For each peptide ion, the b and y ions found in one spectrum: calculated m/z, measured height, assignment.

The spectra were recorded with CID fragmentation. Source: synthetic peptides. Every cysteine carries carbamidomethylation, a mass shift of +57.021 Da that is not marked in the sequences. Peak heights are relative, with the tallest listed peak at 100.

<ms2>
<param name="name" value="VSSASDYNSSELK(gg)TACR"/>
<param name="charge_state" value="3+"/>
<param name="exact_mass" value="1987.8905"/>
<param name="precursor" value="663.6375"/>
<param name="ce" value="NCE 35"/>
<peaks>
<p mz="274.140" intensity="2" ion="b3"/>
<p mz="335.150" intensity="7" ion="y2"/>
<p mz="345.177" intensity="4" ion="b4"/>
<p mz="375.190" intensity="6" ion="y5²⁺"/>
<p mz="406.187" intensity="13" ion="y3"/>
<p mz="431.732" intensity="6" ion="y6²⁺"/>
<p mz="432.209" intensity="6" ion="b5"/>
<p mz="496.253" intensity="3" ion="y7²⁺"/>
<p mz="507.234" intensity="28" ion="y4"/>
<p mz="539.769" intensity="4" ion="y8²⁺"/>
<p mz="547.236" intensity="10" ion="b6"/>
<p mz="583.285" intensity="8" ion="y9²⁺"/>
<p mz="640.307" intensity="17" ion="y10²⁺"/>
<p mz="710.299" intensity="2" ion="b7"/>
<p mz="721.838" intensity="17" ion="y11²⁺"/>
<p mz="741.839" intensity="6" ion="b13²⁺"/>
<p mz="749.372" intensity="7" ion="y5"/>
<p mz="779.352" intensity="19" ion="y12²⁺"/>
<p mz="792.363" intensity="3" ion="b14²⁺"/>
<p mz="822.868" intensity="67" ion="y13²⁺"/>
<p mz="827.881" intensity="2" ion="b15²⁺"/>
<p mz="858.386" intensity="42" ion="y14²⁺"/>
<p mz="862.456" intensity="5" ion="y6"/>
<p mz="901.902" intensity="100" ion="y15²⁺"/>
<p mz="907.897" intensity="3" ion="b16²⁺"/>
<p mz="911.374" intensity="3" ion="b9"/>
<p mz="945.418" intensity="52" ion="y16²⁺"/>
<p mz="991.499" intensity="2" ion="y7"/>
<p mz="1078.531" intensity="1" ion="y8"/>
<p mz="1127.449" intensity="2" ion="b11"/>
<p mz="1240.533" intensity="2" ion="b12"/>
</peaks>
</ms2>

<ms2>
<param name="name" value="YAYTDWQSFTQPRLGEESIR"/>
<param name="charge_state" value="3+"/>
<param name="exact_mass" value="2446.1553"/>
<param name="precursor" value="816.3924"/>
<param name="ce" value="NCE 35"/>
<peaks>
<p mz="235.108" intensity="3" ion="b2"/>
<p mz="375.235" intensity="2" ion="y3"/>
<p mz="398.171" intensity="7" ion="b3"/>
<p mz="499.219" intensity="7" ion="b4"/>
<p mz="504.278" intensity="3" ion="y4"/>
<p mz="528.793" intensity="59" ion="y9²⁺"/>
<p mz="592.823" intensity="24" ion="y10²⁺"/>
<p mz="614.246" intensity="11" ion="b5"/>
<p mz="643.347" intensity="21" ion="y11²⁺"/>
<p mz="690.342" intensity="2" ion="y6"/>
<p mz="716.881" intensity="19" ion="y12²⁺"/>
<p mz="760.397" intensity="58" ion="y13²⁺"/>
<p mz="800.325" intensity="9" ion="b6"/>
<p mz="803.426" intensity="3" ion="y7"/>
<p mz="824.426" intensity="21" ion="y14²⁺"/>
<p mz="907.928" intensity="2" ion="b15²⁺"/>
<p mz="917.466" intensity="74" ion="y15²⁺"/>
<p mz="928.384" intensity="14" ion="b7"/>
<p mz="974.979" intensity="63" ion="y16²⁺"/>
<p mz="1015.416" intensity="2" ion="b8"/>
<p mz="1025.503" intensity="100" ion="y17²⁺"/>
<p mz="1036.971" intensity="2" ion="b17²⁺"/>
<p mz="1107.035" intensity="90" ion="y18²⁺"/>
<p mz="1137.029" intensity="2" ion="b19²⁺"/>
<p mz="1142.553" intensity="9" ion="y19²⁺"/>
<p mz="1162.484" intensity="3" ion="b9"/>
<p mz="1263.532" intensity="2" ion="b10"/>
<p mz="1391.590" intensity="8" ion="b11"/>
</peaks>
</ms2>

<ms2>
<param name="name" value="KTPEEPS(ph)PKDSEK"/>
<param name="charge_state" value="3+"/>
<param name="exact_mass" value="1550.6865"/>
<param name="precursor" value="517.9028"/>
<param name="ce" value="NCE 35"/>
<peaks>
<p mz="230.150" intensity="7" ion="b2"/>
<p mz="303.658" intensity="1" ion="y5²⁺"/>
<p mz="341.674" intensity="1" ion="b6²⁺"/>
<p mz="352.185" intensity="14" ion="y6²⁺"/>
<p mz="363.187" intensity="11" ion="y3"/>
<p mz="425.173" intensity="2" ion="b7²⁺"/>
<p mz="435.684" intensity="45" ion="y7²⁺"/>
<p mz="456.245" intensity="5" ion="b4"/>
<p mz="473.700" intensity="7" ion="b8²⁺"/>
<p mz="478.214" intensity="5" ion="y4"/>
<p mz="484.210" intensity="100" ion="y8²⁺"/>
<p mz="537.747" intensity="4" ion="b9²⁺"/>
<p mz="548.732" intensity="3" ion="y9²⁺"/>
<p mz="585.288" intensity="23" ion="b5"/>
<p mz="595.260" intensity="8" ion="b10²⁺"/>
<p mz="606.309" intensity="1" ion="y5"/>
<p mz="613.253" intensity="50" ion="y10²⁺"/>
<p mz="638.776" intensity="2" ion="b11²⁺"/>
<p mz="661.779" intensity="65" ion="y11²⁺"/>
<p mz="682.341" intensity="1" ion="b6"/>
<p mz="703.362" intensity="16" ion="y6"/>
<p mz="712.303" intensity="46" ion="y12²⁺"/>
<p mz="967.413" intensity="5" ion="y8"/>
</peaks>
</ms2>

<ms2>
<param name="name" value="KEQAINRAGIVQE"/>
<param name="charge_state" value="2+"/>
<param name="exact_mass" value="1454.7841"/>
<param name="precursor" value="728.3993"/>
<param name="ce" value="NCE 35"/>
<peaks>
<p mz="258.145" intensity="13" ion="b2"/>
<p mz="276.119" intensity="7" ion="y2"/>
<p mz="375.187" intensity="6" ion="y3"/>
<p mz="386.203" intensity="2" ion="b3"/>
<p mz="457.241" intensity="3" ion="b4"/>
<p mz="484.767" intensity="3" ion="b9²⁺"/>
<p mz="500.283" intensity="1" ion="y9²⁺"/>
<p mz="535.801" intensity="1" ion="y10²⁺"/>
<p mz="541.309" intensity="14" ion="b10²⁺"/>
<p mz="545.293" intensity="2" ion="y5"/>
<p mz="570.325" intensity="10" ion="b5"/>
<p mz="590.844" intensity="39" ion="b11²⁺"/>
<p mz="599.831" intensity="13" ion="y11²⁺"/>
<p mz="616.330" intensity="5" ion="y6"/>
<p mz="654.873" intensity="100" ion="b12²⁺"/>
<p mz="664.352" intensity="13" ion="y12²⁺"/>
<p mz="684.367" intensity="7" ion="b6"/>
<p mz="772.431" intensity="9" ion="y7"/>
<p mz="840.469" intensity="11" ion="b7"/>
<p mz="886.474" intensity="31" ion="y8"/>
<p mz="911.506" intensity="13" ion="b8"/>
<p mz="968.527" intensity="5" ion="b9"/>
<p mz="999.558" intensity="16" ion="y9"/>
<p mz="1070.595" intensity="17" ion="y10"/>
<p mz="1081.611" intensity="28" ion="b10"/>
<p mz="1180.680" intensity="38" ion="b11"/>
<p mz="1198.654" intensity="17" ion="y11"/>
<p mz="1327.696" intensity="15" ion="y12"/>
</peaks>
</ms2>

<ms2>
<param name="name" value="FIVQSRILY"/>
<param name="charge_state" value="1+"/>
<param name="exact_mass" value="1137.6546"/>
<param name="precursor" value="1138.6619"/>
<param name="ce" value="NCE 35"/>
<peaks>
<p mz="360.228" intensity="4" ion="b3"/>
<p mz="488.287" intensity="9" ion="b4"/>
<p mz="564.350" intensity="10" ion="y4"/>
<p mz="575.319" intensity="7" ion="b5"/>
<p mz="651.382" intensity="17" ion="y5"/>
<p mz="731.420" intensity="100" ion="b6"/>
<p mz="779.441" intensity="7" ion="y6"/>
<p mz="844.504" intensity="39" ion="b7"/>
<p mz="878.509" intensity="13" ion="y7"/>
<p mz="957.588" intensity="100" ion="b8"/>
<p mz="991.594" intensity="3" ion="y8"/>
</peaks>
</ms2>

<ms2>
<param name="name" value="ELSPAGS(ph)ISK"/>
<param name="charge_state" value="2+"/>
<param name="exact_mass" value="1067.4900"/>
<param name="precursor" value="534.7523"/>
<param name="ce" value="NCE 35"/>
<peaks>
<p mz="234.145" intensity="2" ion="y2"/>
<p mz="243.134" intensity="16" ion="b2"/>
<p mz="321.647" intensity="46" ion="y6²⁺"/>
<p mz="330.166" intensity="34" ion="b3"/>
<p mz="347.229" intensity="3" ion="y3"/>
<p mz="370.173" intensity="66" ion="y7²⁺"/>
<p mz="413.689" intensity="51" ion="y8²⁺"/>
<p mz="427.219" intensity="22" ion="b4"/>
<p mz="470.231" intensity="12" ion="y9²⁺"/>
<p mz="498.256" intensity="12" ion="b5"/>
<p mz="514.227" intensity="28" ion="y4"/>
<p mz="555.277" intensity="6" ion="b6"/>
<p mz="571.249" intensity="40" ion="y5"/>
<p mz="642.286" intensity="11" ion="y6"/>
<p mz="739.339" intensity="100" ion="y7"/>
<p mz="826.371" intensity="37" ion="y8"/>
<p mz="835.360" intensity="1" ion="b8"/>
<p mz="922.392" intensity="8" ion="b9"/>
<p mz="939.455" intensity="6" ion="y9"/>
</peaks>
</ms2>

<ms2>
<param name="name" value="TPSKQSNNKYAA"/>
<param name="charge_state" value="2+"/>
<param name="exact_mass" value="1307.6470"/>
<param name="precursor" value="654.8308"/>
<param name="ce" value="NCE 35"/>
<peaks>
<p mz="286.140" intensity="1" ion="b3"/>
<p mz="324.155" intensity="4" ion="y3"/>
<p mz="414.235" intensity="5" ion="b4"/>
<p mz="452.250" intensity="2" ion="y4"/>
<p mz="493.257" intensity="10" ion="b9²⁺"/>
<p mz="512.265" intensity="3" ion="y9²⁺"/>
<p mz="542.293" intensity="4" ion="b5"/>
<p mz="555.781" intensity="10" ion="y10²⁺"/>
<p mz="566.293" intensity="38" ion="y5"/>
<p mz="574.788" intensity="75" ion="b10²⁺"/>
<p mz="604.307" intensity="12" ion="y11²⁺"/>
<p mz="610.307" intensity="100" ion="b11²⁺"/>
<p mz="680.336" intensity="2" ion="y6"/>
<p mz="743.368" intensity="3" ion="b7"/>
<p mz="767.368" intensity="8" ion="y7"/>
<p mz="857.411" intensity="5" ion="b8"/>
<p mz="895.427" intensity="6" ion="y8"/>
<p mz="985.506" intensity="11" ion="b9"/>
<p mz="1023.522" intensity="3" ion="y9"/>
<p mz="1110.554" intensity="3" ion="y10"/>
</peaks>
</ms2>

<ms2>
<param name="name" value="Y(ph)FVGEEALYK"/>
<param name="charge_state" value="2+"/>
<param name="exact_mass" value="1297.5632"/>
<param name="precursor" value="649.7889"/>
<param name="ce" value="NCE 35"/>
<peaks>
<p mz="310.176" intensity="10" ion="y2"/>
<p mz="391.105" intensity="35" ion="b2"/>
<p mz="423.260" intensity="6" ion="y3"/>
<p mz="454.740" intensity="1" ion="y8²⁺"/>
<p mz="490.174" intensity="24" ion="b3"/>
<p mz="494.297" intensity="7" ion="y4"/>
<p mz="528.274" intensity="1" ion="y9²⁺"/>
<p mz="547.195" intensity="5" ion="b4"/>
<p mz="623.340" intensity="17" ion="y5"/>
<p mz="676.238" intensity="8" ion="b5"/>
<p mz="752.383" intensity="9" ion="y6"/>
<p mz="805.280" intensity="4" ion="b6"/>
<p mz="809.404" intensity="100" ion="y7"/>
<p mz="876.318" intensity="5" ion="b7"/>
<p mz="908.472" intensity="41" ion="y8"/>
<p mz="989.402" intensity="14" ion="b8"/>
<p mz="1055.541" intensity="1" ion="y9"/>
<p mz="1152.465" intensity="15" ion="b9"/>
</peaks>
</ms2>

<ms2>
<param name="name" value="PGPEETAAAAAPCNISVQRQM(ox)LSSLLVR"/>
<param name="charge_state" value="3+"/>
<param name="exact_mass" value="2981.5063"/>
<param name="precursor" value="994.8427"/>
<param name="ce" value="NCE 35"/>
<peaks>
<p mz="337.713" intensity="2" ion="y6²⁺"/>
<p mz="381.177" intensity="15" ion="b4"/>
<p mz="510.219" intensity="20" ion="b5"/>
<p mz="611.267" intensity="8" ion="b6"/>
<p mz="674.420" intensity="3" ion="y6"/>
<p mz="682.304" intensity="11" ion="b7"/>
<p mz="723.417" intensity="3" ion="y12²⁺"/>
<p mz="753.341" intensity="18" ion="b8"/>
<p mz="766.932" intensity="5" ion="y13²⁺"/>
<p mz="787.504" intensity="2" ion="y7"/>
<p mz="824.378" intensity="36" ion="b9"/>
<p mz="880.496" intensity="2" ion="y15²⁺"/>
<p mz="895.416" intensity="36" ion="b10"/>
<p mz="934.539" intensity="5" ion="y8"/>
<p mz="960.511" intensity="7" ion="y16²⁺"/>
<p mz="960.965" intensity="7" ion="b19²⁺"/>
<p mz="966.453" intensity="30" ion="b11"/>
<p mz="1009.038" intensity="75" ion="y17²⁺"/>
<p mz="1024.995" intensity="3" ion="b20²⁺"/>
<p mz="1044.556" intensity="97" ion="y18²⁺"/>
<p mz="1062.598" intensity="2" ion="y9"/>
<p mz="1063.505" intensity="5" ion="b12"/>
<p mz="1080.075" intensity="100" ion="y19²⁺"/>
<p mz="1098.512" intensity="3" ion="b21²⁺"/>
<p mz="1115.593" intensity="90" ion="y20²⁺"/>
<p mz="1151.112" intensity="80" ion="y21²⁺"/>
<p mz="1155.054" intensity="23" ion="b22²⁺"/>
<p mz="1186.630" intensity="69" ion="y22²⁺"/>
<p mz="1223.536" intensity="8" ion="b13"/>
<p mz="1237.154" intensity="11" ion="y23²⁺"/>
<p mz="1242.086" intensity="3" ion="b24²⁺"/>
<p mz="1301.676" intensity="26" ion="y24²⁺"/>
<p mz="1337.579" intensity="5" ion="b14"/>
<p mz="1366.197" intensity="7" ion="y25²⁺"/>
<p mz="1404.705" intensity="5" ion="b27²⁺"/>
<p mz="1414.723" intensity="3" ion="y26²⁺"/>
</peaks>
</ms2>

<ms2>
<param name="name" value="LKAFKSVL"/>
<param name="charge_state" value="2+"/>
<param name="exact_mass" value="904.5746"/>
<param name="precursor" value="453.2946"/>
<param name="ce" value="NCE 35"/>
<peaks>
<p mz="231.170" intensity="1" ion="y2"/>
<p mz="242.186" intensity="26" ion="b2"/>
<p mz="313.223" intensity="5" ion="b3"/>
<p mz="387.747" intensity="24" ion="b7²⁺"/>
<p mz="396.753" intensity="26" ion="y7²⁺"/>
<p mz="446.297" intensity="4" ion="y4"/>
<p mz="460.292" intensity="4" ion="b4"/>
<p mz="588.387" intensity="7" ion="b5"/>
<p mz="593.366" intensity="14" ion="y5"/>
<p mz="664.403" intensity="100" ion="y6"/>
<p mz="675.419" intensity="1" ion="b6"/>
<p mz="774.487" intensity="9" ion="b7"/>
<p mz="792.498" intensity="3" ion="y7"/>
</peaks>
</ms2>

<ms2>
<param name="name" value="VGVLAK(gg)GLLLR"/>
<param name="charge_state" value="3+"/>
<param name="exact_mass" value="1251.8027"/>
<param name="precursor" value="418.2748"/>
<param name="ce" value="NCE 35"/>
<peaks>
<p mz="157.097" intensity="9" ion="b2"/>
<p mz="175.119" intensity="7" ion="y1"/>
<p mz="201.147" intensity="5" ion="y3²⁺"/>
<p mz="256.166" intensity="20" ion="b3"/>
<p mz="257.689" intensity="6" ion="y4²⁺"/>
<p mz="286.200" intensity="3" ion="y5²⁺"/>
<p mz="288.203" intensity="40" ion="y2"/>
<p mz="341.716" intensity="40" ion="b6²⁺"/>
<p mz="369.250" intensity="22" ion="b4"/>
<p mz="370.227" intensity="7" ion="b7²⁺"/>
<p mz="401.287" intensity="84" ion="y3"/>
<p mz="407.269" intensity="48" ion="y6²⁺"/>
<p mz="426.769" intensity="5" ion="b8²⁺"/>
<p mz="440.287" intensity="24" ion="b5"/>
<p mz="442.787" intensity="59" ion="y7²⁺"/>
<p mz="483.311" intensity="4" ion="b9²⁺"/>
<p mz="499.329" intensity="100" ion="y8²⁺"/>
<p mz="514.371" intensity="17" ion="y4"/>
<p mz="539.853" intensity="2" ion="b10²⁺"/>
<p mz="548.864" intensity="51" ion="y9²⁺"/>
<p mz="571.393" intensity="76" ion="y5"/>
<p mz="577.374" intensity="72" ion="y10²⁺"/>
<p mz="682.425" intensity="6" ion="b6"/>
<p mz="739.446" intensity="6" ion="b7"/>
<p mz="813.531" intensity="1" ion="y6"/>
<p mz="852.530" intensity="3" ion="b8"/>
<p mz="884.568" intensity="1" ion="y7"/>
</peaks>
</ms2>

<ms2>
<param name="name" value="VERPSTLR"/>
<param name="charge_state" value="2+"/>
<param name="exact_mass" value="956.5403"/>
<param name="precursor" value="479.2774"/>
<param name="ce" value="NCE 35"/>
<peaks>
<p mz="175.119" intensity="25" ion="y1"/>
<p mz="229.118" intensity="10" ion="b2"/>
<p mz="287.171" intensity="3" ion="y5²⁺"/>
<p mz="288.203" intensity="4" ion="y2"/>
<p mz="335.680" intensity="6" ion="b6²⁺"/>
<p mz="365.222" intensity="93" ion="y6²⁺"/>
<p mz="385.219" intensity="34" ion="b3"/>
<p mz="389.251" intensity="2" ion="y3"/>
<p mz="429.743" intensity="3" ion="y7²⁺"/>
<p mz="569.304" intensity="3" ion="b5"/>
<p mz="573.336" intensity="100" ion="y5"/>
<p mz="670.352" intensity="16" ion="b6"/>
<p mz="783.436" intensity="40" ion="b7"/>
</peaks>
</ms2>

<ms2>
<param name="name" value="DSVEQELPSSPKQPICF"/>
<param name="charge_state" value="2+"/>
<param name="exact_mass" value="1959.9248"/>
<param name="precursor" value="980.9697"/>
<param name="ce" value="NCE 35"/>
<peaks>
<p mz="326.117" intensity="13" ion="y2"/>
<p mz="536.254" intensity="22" ion="y4"/>
<p mz="637.334" intensity="2" ion="y11²⁺"/>
<p mz="664.312" intensity="4" ion="y5"/>
<p mz="688.278" intensity="9" ion="b6"/>
<p mz="761.873" intensity="1" ion="b14²⁺"/>
<p mz="765.885" intensity="4" ion="y13²⁺"/>
<p mz="792.407" intensity="4" ion="y6"/>
<p mz="801.362" intensity="30" ion="b7"/>
<p mz="818.415" intensity="7" ion="b15²⁺"/>
<p mz="830.406" intensity="6" ion="y14²⁺"/>
<p mz="879.940" intensity="5" ion="y15²⁺"/>
<p mz="889.460" intensity="51" ion="y7"/>
<p mz="898.415" intensity="38" ion="b8"/>
<p mz="923.456" intensity="2" ion="y16²⁺"/>
<p mz="1063.524" intensity="3" ion="y9"/>
<p mz="1072.479" intensity="16" ion="b10"/>
<p mz="1160.577" intensity="100" ion="y10"/>
<p mz="1273.661" intensity="11" ion="y11"/>
<p mz="1297.627" intensity="3" ion="b12"/>
<p mz="1402.703" intensity="3" ion="y12"/>
<p mz="1425.686" intensity="32" ion="b13"/>
<p mz="1530.762" intensity="1" ion="y13"/>
<p mz="1635.822" intensity="22" ion="b15"/>
</peaks>
</ms2>

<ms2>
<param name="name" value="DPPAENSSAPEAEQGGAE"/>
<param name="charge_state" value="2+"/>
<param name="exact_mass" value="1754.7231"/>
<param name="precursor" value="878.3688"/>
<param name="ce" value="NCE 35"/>
<peaks>
<p mz="333.140" intensity="4" ion="y4"/>
<p mz="381.177" intensity="2" ion="b4"/>
<p mz="461.199" intensity="9" ion="y5"/>
<p mz="510.219" intensity="3" ion="b5"/>
<p mz="590.242" intensity="14" ion="y6"/>
<p mz="624.262" intensity="4" ion="b6"/>
<p mz="661.279" intensity="9" ion="y7"/>
<p mz="711.294" intensity="5" ion="b7"/>
<p mz="790.321" intensity="2" ion="y8"/>
<p mz="798.326" intensity="13" ion="b8"/>
<p mz="869.364" intensity="100" ion="b9"/>
<p mz="887.374" intensity="98" ion="y9"/>
<p mz="958.411" intensity="14" ion="y10"/>
<p mz="1045.443" intensity="4" ion="y11"/>
<p mz="1095.459" intensity="10" ion="b11"/>
<p mz="1132.475" intensity="4" ion="y12"/>
<p mz="1166.496" intensity="12" ion="b12"/>
<p mz="1246.518" intensity="3" ion="y13"/>
<p mz="1295.539" intensity="12" ion="b13"/>
<p mz="1375.561" intensity="2" ion="y14"/>
<p mz="1423.597" intensity="7" ion="b14"/>
<p mz="1480.619" intensity="1" ion="b15"/>
<p mz="1537.640" intensity="2" ion="b16"/>
</peaks>
</ms2>